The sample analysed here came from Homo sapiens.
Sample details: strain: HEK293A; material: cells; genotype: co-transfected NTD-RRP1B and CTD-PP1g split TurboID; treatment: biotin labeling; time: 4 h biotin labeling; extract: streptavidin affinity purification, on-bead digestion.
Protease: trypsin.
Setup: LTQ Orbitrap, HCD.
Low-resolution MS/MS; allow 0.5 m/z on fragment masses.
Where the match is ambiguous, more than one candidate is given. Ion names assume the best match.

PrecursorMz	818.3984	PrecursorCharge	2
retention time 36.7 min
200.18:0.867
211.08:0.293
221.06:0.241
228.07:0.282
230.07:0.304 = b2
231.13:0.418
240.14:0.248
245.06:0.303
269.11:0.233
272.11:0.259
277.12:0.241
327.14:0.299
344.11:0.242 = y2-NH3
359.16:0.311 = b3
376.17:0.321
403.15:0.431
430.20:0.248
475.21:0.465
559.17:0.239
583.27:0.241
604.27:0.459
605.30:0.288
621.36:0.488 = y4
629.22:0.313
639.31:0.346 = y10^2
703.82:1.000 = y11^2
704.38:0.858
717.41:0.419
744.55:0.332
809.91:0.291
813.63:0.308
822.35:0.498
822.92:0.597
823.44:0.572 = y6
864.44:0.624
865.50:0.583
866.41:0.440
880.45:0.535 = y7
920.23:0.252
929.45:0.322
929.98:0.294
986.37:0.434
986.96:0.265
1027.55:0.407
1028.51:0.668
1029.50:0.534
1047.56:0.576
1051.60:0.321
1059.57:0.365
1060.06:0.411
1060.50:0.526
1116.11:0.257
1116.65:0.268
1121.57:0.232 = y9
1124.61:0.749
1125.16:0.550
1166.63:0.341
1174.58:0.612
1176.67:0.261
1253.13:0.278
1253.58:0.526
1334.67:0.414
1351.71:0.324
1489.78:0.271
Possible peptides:
* NDERLQGSDLFWR (confidence 99%)
Mods: none; Formula: C71H106N22O23; Monoisotopic mass: 1634.7801 Da; Matched intensity: 16%; Bond coverage: 6 of 12; Residues the ladder does not order: N1-D2, L5-Q6, S8-D9, L10-R13